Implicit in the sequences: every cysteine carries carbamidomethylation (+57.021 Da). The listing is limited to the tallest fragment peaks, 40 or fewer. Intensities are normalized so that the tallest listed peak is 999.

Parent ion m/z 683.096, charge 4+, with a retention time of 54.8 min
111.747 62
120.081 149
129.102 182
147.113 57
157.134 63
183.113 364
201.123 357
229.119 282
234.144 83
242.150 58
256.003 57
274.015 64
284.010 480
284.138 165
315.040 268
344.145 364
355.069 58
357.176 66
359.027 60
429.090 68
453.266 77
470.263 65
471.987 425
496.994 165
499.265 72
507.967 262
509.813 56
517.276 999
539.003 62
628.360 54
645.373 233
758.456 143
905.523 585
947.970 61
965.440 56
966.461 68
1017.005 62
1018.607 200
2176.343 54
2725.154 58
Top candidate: LDDLQIHGWDSDSGTAIFLKPWSK
Estimated probability: 0.90
PTMs: none
Calculated mass: 2728.3497 Da
Protein: T-cell surface glycoprotein CD1b (CD1B, P29016)
Organism: Homo sapiens
Measured neutral mass: 2728.355 Da
Order not shown by the fragments: L1-D2, L4-H7, G8-A16, P21-W22
Assigned peaks:
- 147.113: y1+
- 234.144: y2+
- 517.276: y4+
- 645.373: y5+
- 758.456: y6+
- 905.523: y7+
- 453.266: y7++
- 1018.607: y8+
- 509.813: y8++
- 947.970: y17++
- 229.119: b2+
- 344.145: b3+
- 129.102: y1-H2O+
- 499.265: y4-H2O+
- 201.123: a2+
- 242.150: int. LQ
- 284.138: int. PW
- 357.176: int. DLQ
- 470.263: int. DLQI
- 120.081: F immonium

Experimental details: The sample analysed here came from Homo sapiens. Fragmentation = HCD.